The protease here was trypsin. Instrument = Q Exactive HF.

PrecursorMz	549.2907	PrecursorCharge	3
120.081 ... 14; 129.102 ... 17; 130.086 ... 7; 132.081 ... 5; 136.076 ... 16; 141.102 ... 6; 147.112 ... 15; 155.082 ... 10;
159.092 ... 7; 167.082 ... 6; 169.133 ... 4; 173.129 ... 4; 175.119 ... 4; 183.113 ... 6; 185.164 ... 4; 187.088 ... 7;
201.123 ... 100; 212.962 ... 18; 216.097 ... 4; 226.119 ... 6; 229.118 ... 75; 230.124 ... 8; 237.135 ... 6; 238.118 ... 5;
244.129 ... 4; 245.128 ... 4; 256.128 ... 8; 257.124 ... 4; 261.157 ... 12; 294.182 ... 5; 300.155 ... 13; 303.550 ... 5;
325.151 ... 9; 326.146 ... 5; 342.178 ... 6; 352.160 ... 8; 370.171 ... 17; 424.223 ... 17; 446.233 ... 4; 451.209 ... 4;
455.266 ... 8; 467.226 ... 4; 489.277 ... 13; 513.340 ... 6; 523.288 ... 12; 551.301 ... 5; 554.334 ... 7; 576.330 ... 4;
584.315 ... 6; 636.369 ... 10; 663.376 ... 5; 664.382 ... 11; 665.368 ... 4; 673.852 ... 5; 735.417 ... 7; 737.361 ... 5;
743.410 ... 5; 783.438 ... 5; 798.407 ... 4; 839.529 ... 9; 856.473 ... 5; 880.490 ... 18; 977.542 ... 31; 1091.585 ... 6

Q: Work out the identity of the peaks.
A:
* 147.11 = y1 +K
* 261.16 = y2 +N
* 424.22 = y3 +Y
* 523.29 = y4 +V
* 636.37 = y5 +L
* 783.44 = y6 +F
* 880.49 = y7 +P
* 977.54 = y8 +P
* 489.28 = y8^2+
* 1091.59 = y9 +N
* 673.85 = y12^2+ +PGT
* 229.12 = b2 +DL
* 300.16 = b3 +A
* 129.10 = y1-18
* 130.09 = y1-17
* 244.13 = y2-17
* 201.12 = a2
* 155.08 = int. PG
* 216.10 = int. TN
* 226.12 = int. APG
* 238.12 = int. PGT-18
* 245.13 = int. PF
* 256.13 = int. PGT
* 342.18 = int. PPF
* 370.17 = int. PGTN
* 455.27 = int. PPFL
* 467.23 = int. PGTNP
* 554.33 = int. PPFLV
* 120.08 = imm F
* 136.08 = imm Y

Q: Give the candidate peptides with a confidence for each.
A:
1. DLAPGTNPPFLVYNK (0.99)

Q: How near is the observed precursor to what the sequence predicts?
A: The calculated m/z equals 549.2910; accordingly, the error equals -0.5 ppm.

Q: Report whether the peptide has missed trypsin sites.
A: No missed sites.

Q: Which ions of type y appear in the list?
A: y1, y2, y3, y4, y5, y6, y7, y8, y9 and y12.

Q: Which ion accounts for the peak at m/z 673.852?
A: Identity of m/z 673.852: y12^2+ - the last 12 residues (PGTNPPFLVYNK), charge 2+.